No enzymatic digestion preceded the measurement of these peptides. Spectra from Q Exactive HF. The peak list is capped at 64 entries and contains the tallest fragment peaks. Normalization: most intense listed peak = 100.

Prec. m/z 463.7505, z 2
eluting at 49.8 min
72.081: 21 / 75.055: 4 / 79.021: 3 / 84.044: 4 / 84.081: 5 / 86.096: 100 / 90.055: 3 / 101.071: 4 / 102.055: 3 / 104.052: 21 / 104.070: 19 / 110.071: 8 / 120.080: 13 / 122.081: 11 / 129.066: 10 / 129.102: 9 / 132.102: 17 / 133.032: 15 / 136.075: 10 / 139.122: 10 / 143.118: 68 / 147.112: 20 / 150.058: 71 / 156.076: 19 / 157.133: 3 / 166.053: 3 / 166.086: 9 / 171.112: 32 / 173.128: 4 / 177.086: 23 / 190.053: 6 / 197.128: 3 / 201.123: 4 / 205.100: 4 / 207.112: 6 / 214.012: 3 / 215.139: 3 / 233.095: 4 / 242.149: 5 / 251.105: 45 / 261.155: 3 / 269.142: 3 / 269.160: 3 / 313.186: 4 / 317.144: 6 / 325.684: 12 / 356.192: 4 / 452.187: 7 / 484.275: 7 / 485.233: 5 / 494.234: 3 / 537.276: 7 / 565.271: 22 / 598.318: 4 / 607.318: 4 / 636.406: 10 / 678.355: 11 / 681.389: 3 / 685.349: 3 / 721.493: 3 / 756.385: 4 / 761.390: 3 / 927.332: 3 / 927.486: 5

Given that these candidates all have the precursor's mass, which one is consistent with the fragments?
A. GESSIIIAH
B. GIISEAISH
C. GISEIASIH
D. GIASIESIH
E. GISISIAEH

Choose D, GIASIESIH.

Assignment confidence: firm, 99%
Interpreted peaks: 156.08 is y1, 269.16 is y2, 356.19 is y3, 485.23 is y4, 598.32 is y5, 685.35 is y6, 756.39 is y7, 171.11 is b2, 242.15 is b3, 143.12 is a2, 84.04 is Imm-E-18, 86.10 is Imm-L/I, 102.06 is Imm-E, 110.07 is Imm-H